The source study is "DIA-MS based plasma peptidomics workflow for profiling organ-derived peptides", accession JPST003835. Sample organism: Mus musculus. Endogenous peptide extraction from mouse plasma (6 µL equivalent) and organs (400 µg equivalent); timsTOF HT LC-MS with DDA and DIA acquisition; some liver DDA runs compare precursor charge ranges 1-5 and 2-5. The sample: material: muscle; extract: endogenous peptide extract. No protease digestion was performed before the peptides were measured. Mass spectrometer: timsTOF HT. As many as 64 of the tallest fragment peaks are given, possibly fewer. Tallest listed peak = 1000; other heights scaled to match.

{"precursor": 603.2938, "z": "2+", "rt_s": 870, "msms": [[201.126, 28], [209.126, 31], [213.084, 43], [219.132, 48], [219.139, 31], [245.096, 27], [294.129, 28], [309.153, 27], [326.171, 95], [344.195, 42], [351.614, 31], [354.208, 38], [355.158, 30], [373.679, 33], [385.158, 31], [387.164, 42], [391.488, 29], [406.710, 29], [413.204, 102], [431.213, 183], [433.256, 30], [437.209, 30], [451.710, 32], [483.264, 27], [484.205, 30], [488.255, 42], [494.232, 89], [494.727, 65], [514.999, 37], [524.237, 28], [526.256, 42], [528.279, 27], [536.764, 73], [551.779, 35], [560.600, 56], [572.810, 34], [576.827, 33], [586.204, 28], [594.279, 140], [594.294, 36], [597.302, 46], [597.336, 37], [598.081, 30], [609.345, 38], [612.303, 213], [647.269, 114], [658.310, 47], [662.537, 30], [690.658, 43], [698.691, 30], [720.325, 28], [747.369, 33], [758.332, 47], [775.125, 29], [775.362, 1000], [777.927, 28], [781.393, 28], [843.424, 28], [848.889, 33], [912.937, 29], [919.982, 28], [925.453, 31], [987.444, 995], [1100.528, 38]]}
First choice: KPQEEYPDLS
Reliability: probable
Mass error: +9.8 ppm; Share of listed intensity explained: 68%; Backbone bonds with an ion: 6 of 9; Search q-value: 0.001; Taxon: Mus musculus; Neutral mass: 1204.573 Da; Stretches of unproven order: K1-Q3, P7-D8
Marked peaks:
* 775.362 = b6
* 987.444 = b8
* 612.303 = b5
* 431.213 = y4
* 594.279 = y5
* 647.269 = int. PQEEY
* 413.204 = y4-H2O
* 326.171 = int. PDL
* 494.232 = b8²⁺
* 219.132 = y2
* 758.332 = b6-NH3
* 354.208 = b3
* 1100.528 = b9
* 594.294 = b5-H2O
* 747.369 = a6
* 209.126 = b2-NH3
* 484.205 = int. PQEE
* 201.126 = y2-H2O
* 483.264 = b4